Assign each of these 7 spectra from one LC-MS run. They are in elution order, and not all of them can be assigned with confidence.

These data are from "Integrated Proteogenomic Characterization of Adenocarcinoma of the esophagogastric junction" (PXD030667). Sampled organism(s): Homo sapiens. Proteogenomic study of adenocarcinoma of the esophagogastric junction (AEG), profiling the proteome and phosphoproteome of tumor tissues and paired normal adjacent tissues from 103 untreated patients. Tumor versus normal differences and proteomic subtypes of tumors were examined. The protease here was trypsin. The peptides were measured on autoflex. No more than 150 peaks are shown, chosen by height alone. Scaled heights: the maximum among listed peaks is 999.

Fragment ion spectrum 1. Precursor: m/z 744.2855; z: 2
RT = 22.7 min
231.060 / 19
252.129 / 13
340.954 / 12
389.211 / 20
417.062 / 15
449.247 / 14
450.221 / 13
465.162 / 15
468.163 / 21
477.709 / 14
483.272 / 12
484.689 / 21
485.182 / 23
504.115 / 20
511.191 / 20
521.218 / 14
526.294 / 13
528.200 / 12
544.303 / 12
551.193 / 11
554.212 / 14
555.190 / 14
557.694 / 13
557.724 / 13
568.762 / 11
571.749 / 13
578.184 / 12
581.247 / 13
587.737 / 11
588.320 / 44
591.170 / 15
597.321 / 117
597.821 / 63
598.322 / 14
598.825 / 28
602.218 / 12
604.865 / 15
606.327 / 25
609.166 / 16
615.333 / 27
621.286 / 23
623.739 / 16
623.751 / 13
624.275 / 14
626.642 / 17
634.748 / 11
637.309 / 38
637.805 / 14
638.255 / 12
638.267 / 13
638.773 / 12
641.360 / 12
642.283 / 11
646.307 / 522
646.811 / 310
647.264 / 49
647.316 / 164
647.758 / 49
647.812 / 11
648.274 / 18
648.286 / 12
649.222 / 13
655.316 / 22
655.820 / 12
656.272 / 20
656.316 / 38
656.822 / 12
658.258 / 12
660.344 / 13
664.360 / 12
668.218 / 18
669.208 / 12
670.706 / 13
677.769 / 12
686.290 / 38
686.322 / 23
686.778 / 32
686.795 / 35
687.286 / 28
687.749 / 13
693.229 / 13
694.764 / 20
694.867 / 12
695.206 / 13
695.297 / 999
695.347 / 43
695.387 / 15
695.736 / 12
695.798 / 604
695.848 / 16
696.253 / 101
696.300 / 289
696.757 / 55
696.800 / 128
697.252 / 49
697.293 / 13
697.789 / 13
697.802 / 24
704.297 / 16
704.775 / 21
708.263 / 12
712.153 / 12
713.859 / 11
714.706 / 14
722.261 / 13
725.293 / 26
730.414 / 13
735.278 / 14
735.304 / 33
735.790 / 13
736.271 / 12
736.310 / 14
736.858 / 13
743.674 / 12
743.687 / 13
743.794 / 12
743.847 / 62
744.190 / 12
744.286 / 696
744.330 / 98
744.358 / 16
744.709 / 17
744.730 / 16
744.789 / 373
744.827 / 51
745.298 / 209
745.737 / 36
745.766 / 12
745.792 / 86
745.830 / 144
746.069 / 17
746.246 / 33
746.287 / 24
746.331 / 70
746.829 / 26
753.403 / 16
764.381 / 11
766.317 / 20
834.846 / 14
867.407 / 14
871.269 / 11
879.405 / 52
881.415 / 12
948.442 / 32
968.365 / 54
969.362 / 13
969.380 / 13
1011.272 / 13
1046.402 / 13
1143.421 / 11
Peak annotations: 609.17: y5, 722.26: y6, 468.16: b4, 581.25: b5, 638.27: b6, 766.32: b7, 879.41: b8, 1046.40: b9, 587.74: b11^2+, 511.19: y5-98, 624.28: y6-98, 483.27: b5-98, 948.44: b9-98, 695.30: precursor-98^2+, 735.28: precursor-18^2+, 735.79: precursor-17^2+, 744.29: precursor^2+
Matches: {"RGSS[+79.9663]LGQIS[+79.9663]GAS[+79.9663]K": "doubtful", "RGS[+79.9663]SLGQIS[+79.9663]GAS[+79.9663]K": "doubtful"}
Localization is not certain.

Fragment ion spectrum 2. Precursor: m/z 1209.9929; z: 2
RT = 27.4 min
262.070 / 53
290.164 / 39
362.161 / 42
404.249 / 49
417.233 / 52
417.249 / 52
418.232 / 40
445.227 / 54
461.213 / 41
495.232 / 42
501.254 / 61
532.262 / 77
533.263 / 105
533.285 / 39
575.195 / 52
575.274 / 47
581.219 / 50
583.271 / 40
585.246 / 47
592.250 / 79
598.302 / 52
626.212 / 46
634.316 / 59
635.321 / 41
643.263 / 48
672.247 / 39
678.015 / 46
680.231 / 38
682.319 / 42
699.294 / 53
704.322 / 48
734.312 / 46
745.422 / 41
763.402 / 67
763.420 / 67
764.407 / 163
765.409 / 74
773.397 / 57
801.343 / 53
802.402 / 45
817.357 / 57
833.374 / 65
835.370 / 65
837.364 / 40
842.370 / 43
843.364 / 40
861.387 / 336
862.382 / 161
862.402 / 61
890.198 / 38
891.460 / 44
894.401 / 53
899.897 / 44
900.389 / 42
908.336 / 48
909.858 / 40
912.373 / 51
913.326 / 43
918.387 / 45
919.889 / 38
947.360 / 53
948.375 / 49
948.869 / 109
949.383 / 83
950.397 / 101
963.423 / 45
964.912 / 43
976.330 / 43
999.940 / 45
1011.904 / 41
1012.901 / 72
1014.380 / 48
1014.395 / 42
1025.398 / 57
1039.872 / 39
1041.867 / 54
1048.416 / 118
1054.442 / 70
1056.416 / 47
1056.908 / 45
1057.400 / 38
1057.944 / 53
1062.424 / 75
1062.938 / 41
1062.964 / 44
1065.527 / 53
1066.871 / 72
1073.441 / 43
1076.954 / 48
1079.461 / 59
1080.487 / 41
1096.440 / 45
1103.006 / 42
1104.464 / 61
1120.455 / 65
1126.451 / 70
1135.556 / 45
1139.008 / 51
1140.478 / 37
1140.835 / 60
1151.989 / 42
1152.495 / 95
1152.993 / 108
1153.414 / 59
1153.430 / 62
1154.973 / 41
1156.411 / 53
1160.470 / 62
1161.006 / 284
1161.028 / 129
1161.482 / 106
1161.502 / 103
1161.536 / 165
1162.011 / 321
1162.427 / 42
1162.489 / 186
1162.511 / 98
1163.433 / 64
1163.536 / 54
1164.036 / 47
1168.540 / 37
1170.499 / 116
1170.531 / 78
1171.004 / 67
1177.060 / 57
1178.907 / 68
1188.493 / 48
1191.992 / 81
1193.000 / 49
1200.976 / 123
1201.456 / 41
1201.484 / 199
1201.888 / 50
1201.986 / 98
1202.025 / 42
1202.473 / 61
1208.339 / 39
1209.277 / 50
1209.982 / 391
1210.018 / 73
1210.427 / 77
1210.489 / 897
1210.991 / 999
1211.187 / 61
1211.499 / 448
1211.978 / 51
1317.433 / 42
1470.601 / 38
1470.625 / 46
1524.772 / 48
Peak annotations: 1056.42: y18^2+, 1153.43: y20^2+, 445.23: b4, 532.26: b5, 835.37: b8, 950.40: b9, 948.38: b17^2+, 1012.90: b18^2+, 1062.42: b19^2+, 801.34: y14-98^2+, 1104.46: y20-98^2+, 290.16: b3-18, 817.36: b8-18, 417.23: a4, 1161.01: precursor-98^2+, 1200.98: precursor-18^2+, 1201.48: precursor-17^2+, 948.87: b17^2+ M+1, 1056.91: y18^2+ M+1, 1057.40: y18^2+ M+2, 1161.50: precursor-98^2+ M+1, 1201.99: precursor-17^2+ M+1
Matches: {"IGHHSTSDDS[+79.9663]SAYRSVDEVNY": "doubtful", "IGHHSTSDDSSAYRS[+79.9663]VDEVNY": "doubtful", "IGHHSTSDDSS[+79.9663]AYRSVDEVNY": "doubtful"}
Localization is not certain.

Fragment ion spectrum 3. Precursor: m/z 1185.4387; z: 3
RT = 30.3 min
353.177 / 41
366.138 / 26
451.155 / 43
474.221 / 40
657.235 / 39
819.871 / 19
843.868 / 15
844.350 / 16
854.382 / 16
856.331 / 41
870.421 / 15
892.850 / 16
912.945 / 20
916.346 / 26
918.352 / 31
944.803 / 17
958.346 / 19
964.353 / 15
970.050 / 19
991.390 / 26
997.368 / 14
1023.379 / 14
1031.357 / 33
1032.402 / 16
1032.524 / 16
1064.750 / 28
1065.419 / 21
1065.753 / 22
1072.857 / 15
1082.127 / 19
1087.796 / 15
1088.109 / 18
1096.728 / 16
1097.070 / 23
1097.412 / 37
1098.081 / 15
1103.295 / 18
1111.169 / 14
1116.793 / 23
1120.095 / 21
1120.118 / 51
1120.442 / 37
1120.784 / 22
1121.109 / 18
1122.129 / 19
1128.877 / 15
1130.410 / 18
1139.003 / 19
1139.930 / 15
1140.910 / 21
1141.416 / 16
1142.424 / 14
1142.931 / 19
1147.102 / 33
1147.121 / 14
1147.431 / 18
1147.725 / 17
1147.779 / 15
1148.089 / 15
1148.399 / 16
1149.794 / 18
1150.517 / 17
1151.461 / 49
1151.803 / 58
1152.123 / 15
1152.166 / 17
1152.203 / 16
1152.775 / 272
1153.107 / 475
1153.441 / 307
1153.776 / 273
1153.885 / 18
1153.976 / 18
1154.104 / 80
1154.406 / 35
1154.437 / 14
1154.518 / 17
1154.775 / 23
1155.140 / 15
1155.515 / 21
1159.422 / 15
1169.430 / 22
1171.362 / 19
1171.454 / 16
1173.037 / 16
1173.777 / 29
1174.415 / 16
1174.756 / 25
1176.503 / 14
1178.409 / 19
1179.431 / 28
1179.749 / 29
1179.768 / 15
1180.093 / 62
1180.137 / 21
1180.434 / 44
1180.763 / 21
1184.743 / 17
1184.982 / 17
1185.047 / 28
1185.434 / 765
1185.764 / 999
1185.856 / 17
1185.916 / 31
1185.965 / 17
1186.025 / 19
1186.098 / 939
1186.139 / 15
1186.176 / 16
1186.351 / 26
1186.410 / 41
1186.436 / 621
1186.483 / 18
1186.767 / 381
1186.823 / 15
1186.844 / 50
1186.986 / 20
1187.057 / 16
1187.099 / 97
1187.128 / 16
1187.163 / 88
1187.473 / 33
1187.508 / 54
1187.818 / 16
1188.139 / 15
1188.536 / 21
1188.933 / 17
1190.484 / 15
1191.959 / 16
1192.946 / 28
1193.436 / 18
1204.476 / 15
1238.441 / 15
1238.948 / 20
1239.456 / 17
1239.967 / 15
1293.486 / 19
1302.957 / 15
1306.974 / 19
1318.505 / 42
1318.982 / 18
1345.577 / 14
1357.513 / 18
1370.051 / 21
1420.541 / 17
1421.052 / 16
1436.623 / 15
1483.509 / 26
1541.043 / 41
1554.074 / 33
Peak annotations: 474.22: y4, 991.39: y9, 1238.44: y11, 856.33: y16^2+, 1420.54: y26^2+, 451.16: b4, 1483.51: b27^2+, 1541.04: b28^2+, 916.35: y8-18, 353.18: b4-98, 1154.41: b10-98, 1152.78: precursor-98^3+, 1179.43: precursor-18^3+, 1179.75: precursor-17^3+, 1185.43: precursor^3+, 1153.11: precursor-98^3+ M+1, 1153.44: precursor-98^3+ M+2, 1153.78: precursor-98^3+ M+3, 1179.77: precursor-18^3+ M+1, 1180.09: precursor-17^3+ M+1, 1180.43: precursor-17^3+ M+2, 1180.76: precursor-17^3+ M+3, 1185.76: precursor^3+ M+1, 1421.05: y26^2+ M+1
Matches: {"VS[+79.9663]PSPS[+79.9663]QES[+79.9663]LSSSKSDTDTGVC[+57.0215]SGTDEDPDDK": "doubtful", "VS[+79.9663]PSPS[+79.9663]QESLSSS[+79.9663]KSDTDTGVC[+57.0215]SGTDEDPDDK": "doubtful", "VS[+79.9663]PSPS[+79.9663]QESLSSSKS[+79.9663]DTDTGVC[+57.0215]SGTDEDPDDK": "doubtful", "VSPS[+79.9663]PS[+79.9663]QESLSS[+79.9663]SKSDTDTGVC[+57.0215]SGTDEDPDDK": "doubtful"}
Localization is not certain.

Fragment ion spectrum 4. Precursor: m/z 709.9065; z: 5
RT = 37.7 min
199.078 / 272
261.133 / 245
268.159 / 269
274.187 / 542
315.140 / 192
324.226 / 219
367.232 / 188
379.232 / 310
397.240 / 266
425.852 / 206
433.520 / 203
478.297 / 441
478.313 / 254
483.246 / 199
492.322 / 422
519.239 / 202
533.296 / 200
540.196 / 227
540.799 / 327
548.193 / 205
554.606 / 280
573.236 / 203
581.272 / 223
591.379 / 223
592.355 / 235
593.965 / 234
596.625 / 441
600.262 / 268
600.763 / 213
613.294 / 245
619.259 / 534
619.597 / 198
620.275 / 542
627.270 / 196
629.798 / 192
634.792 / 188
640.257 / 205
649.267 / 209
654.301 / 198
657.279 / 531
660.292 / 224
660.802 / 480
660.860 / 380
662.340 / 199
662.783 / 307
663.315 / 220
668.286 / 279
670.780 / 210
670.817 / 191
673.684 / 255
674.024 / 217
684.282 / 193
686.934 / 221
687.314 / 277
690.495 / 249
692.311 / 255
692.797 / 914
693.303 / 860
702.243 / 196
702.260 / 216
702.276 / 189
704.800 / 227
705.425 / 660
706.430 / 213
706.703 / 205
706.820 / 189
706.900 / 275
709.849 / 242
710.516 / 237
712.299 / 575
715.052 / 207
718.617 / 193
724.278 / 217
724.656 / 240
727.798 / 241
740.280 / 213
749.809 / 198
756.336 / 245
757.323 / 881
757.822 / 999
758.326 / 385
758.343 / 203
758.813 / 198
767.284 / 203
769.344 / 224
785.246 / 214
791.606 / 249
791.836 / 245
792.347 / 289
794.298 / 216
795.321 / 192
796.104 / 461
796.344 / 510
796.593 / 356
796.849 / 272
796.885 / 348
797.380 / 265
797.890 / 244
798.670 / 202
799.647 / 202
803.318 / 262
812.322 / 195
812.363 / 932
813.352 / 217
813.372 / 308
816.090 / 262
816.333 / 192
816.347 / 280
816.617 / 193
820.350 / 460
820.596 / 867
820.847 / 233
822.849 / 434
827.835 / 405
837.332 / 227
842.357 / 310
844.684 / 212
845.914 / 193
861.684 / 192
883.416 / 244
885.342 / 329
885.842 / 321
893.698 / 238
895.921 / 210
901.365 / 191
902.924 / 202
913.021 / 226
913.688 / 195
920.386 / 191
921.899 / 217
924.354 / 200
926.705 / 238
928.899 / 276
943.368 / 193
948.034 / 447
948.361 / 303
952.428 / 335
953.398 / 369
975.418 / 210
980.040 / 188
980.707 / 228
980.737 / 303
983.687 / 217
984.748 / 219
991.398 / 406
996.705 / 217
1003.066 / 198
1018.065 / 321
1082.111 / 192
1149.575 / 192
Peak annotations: 274.19: y2, 812.36: y7, 975.42: y8, 600.26: y10^2+, 657.28: y11^2+, 692.80: y12^2+, 757.32: y13^2+, 822.85: y14^2+, 619.26: y16^3+, 690.50: y30^5+, 268.16: b3, 478.30: b5, 591.38: b6, 705.43: b7, 795.32: y7-17, 684.28: y12-17^2+, 670.82: b12-17^2+, 796.89: b15-98^2+, 324.23: internal PLL, 600.76: y10^2+ M+1, 619.60: y16^3+ M+1, 693.30: y12^2+ M+1, 706.43: b7 M+1, 757.82: y13^2+ M+1, 758.33: y13^2+ M+2, 797.38: b15-98^2+ M+1, 813.37: y7 M+1
Matches: {"PAVPLLNS[+79.9663]NNEKMSDPNMEANSHYGHNDDVR": "leaning", "PAVPLLNSNNEKMS[+79.9663]DPNMEANSHYGHNDDVR": "doubtful"}
Localization is not certain.

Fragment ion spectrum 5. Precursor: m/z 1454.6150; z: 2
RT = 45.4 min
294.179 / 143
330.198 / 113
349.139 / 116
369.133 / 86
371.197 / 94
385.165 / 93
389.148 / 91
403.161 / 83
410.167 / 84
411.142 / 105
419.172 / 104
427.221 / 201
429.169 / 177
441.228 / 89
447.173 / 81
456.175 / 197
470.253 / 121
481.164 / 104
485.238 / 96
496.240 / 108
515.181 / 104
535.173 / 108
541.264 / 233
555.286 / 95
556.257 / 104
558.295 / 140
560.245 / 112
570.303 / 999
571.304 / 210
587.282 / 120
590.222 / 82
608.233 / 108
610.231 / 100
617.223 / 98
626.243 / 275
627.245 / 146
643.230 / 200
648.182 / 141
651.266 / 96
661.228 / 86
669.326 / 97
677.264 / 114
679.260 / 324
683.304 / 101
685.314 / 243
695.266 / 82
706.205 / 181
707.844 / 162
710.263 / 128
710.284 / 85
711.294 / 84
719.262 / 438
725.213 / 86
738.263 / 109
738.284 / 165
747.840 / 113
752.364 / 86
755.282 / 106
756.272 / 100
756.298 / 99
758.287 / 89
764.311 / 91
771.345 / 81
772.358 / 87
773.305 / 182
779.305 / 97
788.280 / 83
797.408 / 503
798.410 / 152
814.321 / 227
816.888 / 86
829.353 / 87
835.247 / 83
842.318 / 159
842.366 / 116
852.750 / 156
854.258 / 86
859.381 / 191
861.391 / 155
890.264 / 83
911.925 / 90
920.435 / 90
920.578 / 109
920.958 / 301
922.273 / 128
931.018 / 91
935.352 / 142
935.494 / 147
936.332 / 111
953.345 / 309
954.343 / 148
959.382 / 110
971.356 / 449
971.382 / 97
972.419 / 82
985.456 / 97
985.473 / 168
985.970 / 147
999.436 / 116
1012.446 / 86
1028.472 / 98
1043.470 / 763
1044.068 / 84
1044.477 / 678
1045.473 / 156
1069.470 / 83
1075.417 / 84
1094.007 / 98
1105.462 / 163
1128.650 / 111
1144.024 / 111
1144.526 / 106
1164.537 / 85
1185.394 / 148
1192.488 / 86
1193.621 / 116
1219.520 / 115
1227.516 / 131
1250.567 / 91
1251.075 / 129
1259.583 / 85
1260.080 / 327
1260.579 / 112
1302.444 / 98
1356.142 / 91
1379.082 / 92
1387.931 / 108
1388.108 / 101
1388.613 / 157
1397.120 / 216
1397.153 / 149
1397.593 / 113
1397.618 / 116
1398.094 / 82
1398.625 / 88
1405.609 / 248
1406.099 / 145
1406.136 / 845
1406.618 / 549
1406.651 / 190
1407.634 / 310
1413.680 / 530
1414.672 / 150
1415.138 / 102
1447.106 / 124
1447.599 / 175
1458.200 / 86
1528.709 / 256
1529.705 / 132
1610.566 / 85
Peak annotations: 570.30: y4, 772.36: y6, 859.38: y7, 1043.47: y9, 1413.68: y13, 1528.71: y14, 920.44: y17^2+, 456.18: b3, 773.31: b6, 842.37: y7-17, 911.93: y17-17^2+, 1259.58: y23-98^2+, 626.24: b5-18, 755.28: b6-18, 842.32: b7-98, 922.27: b7-18, 971.36: b8-98, 1397.59: b12-98, 1405.61: precursor-98^2+, 427.22: internal PLTN[+0.9840], 541.26: internal PLTN[+0.9840]GG, 571.30: y4 M+1, 627.25: b5-18 M+1, 1044.48: y9 M+1, 1045.47: y9 M+2, 1406.10: precursor-98^2+ M+1, 1414.67: y13 M+1, 1529.71: y14 M+1
Matches: {"EYYSTES[+79.9663]EPLTN[+0.9840]GGQKPSSSDTFFR": "fairly confident"}

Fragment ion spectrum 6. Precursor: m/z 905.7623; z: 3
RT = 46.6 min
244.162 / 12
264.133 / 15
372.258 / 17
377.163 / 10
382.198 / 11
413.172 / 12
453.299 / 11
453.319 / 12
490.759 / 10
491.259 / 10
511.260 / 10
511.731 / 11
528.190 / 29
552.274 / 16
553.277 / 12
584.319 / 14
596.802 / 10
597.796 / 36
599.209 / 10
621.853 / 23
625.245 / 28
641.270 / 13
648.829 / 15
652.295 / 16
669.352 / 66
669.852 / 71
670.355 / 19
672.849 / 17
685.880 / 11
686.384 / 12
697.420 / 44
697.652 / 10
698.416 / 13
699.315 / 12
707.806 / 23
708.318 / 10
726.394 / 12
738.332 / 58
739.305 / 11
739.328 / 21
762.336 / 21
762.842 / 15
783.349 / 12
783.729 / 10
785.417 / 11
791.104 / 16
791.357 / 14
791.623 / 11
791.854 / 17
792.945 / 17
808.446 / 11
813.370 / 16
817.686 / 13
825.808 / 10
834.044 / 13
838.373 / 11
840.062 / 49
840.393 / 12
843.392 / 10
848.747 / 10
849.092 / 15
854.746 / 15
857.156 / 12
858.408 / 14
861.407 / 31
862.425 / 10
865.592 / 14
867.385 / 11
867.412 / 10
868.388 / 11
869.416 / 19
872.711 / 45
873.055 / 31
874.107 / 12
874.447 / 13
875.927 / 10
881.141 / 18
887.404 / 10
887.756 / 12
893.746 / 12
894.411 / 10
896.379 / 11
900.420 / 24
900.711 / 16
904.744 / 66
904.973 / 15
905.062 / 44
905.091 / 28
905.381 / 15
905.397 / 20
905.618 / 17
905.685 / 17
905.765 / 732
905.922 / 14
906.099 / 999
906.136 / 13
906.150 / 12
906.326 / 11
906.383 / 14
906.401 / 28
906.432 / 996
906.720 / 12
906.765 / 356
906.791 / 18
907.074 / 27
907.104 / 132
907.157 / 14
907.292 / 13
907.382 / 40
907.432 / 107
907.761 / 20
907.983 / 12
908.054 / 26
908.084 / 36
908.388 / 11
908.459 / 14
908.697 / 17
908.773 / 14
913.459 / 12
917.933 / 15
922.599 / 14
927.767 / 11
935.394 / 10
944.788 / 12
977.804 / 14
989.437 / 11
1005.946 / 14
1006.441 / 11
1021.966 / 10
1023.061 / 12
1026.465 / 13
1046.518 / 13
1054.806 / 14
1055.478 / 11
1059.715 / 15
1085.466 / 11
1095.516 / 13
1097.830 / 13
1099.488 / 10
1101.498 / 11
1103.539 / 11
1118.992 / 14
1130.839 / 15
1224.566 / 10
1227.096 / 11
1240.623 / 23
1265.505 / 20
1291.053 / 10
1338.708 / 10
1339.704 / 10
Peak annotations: 244.16: y2, 372.26: y3, 697.42: y6, 1240.62: y11, 669.35: y12^2+, 1103.54: y20^2+, 625.25: b6, 738.33: b7, 1265.51: b12, 453.32: y4-18, 905.77: precursor^3+, 669.85: y12^2+ M+1, 670.36: y12^2+ M+2, 739.33: b7 M+1, 906.10: precursor^3+ M+1
Matches: {"PPGEEDLPGEEDLPGEEDLPEVKPK": "leaning"}

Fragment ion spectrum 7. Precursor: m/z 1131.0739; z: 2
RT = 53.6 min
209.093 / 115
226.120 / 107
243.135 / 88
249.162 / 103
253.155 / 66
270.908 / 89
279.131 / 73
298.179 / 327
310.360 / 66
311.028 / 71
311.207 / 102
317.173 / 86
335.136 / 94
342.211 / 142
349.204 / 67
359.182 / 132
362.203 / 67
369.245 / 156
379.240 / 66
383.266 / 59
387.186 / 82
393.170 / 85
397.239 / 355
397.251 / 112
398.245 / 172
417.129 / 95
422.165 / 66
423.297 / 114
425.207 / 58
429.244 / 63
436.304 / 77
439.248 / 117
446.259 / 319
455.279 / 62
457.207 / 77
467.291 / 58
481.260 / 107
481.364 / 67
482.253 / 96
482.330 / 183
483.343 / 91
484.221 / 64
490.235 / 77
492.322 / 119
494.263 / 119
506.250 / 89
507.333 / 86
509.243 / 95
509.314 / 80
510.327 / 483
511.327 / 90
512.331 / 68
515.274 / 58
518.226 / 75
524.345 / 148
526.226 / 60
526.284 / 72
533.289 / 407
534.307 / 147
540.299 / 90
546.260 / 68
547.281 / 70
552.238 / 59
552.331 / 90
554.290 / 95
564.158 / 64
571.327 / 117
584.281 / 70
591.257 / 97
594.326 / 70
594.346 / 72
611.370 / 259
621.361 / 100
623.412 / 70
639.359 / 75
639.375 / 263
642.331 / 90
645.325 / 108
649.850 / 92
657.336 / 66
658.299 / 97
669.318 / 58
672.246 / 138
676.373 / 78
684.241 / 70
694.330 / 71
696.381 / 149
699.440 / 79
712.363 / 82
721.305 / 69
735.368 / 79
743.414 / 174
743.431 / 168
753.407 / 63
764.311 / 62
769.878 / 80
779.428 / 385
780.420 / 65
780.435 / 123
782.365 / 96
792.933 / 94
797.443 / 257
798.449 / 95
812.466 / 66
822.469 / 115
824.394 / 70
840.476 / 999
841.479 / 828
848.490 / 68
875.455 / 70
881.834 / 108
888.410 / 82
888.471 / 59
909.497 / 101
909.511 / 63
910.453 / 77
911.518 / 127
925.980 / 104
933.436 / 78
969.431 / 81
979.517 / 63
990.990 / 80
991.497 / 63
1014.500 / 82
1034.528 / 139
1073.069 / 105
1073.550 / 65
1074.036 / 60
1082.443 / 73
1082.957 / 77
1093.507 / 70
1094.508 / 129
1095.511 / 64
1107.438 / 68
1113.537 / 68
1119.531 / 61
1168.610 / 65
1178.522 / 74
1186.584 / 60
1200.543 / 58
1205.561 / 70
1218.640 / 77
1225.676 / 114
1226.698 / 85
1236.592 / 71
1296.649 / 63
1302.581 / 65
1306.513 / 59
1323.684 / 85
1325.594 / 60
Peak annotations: 349.20: y3, 446.26: y4, 533.29: y5, 743.43: y7, 840.48: y8, 1094.51: y10, 298.18: b3, 397.24: b4, 510.33: b5, 639.38: b6, 696.38: b7, 797.44: b8, 515.27: y5-18, 822.47: y8-18, 909.50: y9-98, 1205.56: y11-17, 492.32: b5-18, 621.36: b6-18, 779.43: b8-18, 1323.68: b13-98, 482.33: a5, 611.37: a6, 387.19: internal SPTT, 423.30: internal PLVL, 398.25: b4 M+1, 511.33: b5 M+1, 780.44: b8-18 M+1, 798.45: b8 M+1, 841.48: y8 M+1, 1095.51: y10 M+1
Matches: {"SPLVLEGTIEQSS[+79.9663]PPLSPTTK": "fairly confident", "SPLVLEGTIEQS[+79.9663]SPPLSPTTK": "doubtful"}
Localization is not certain.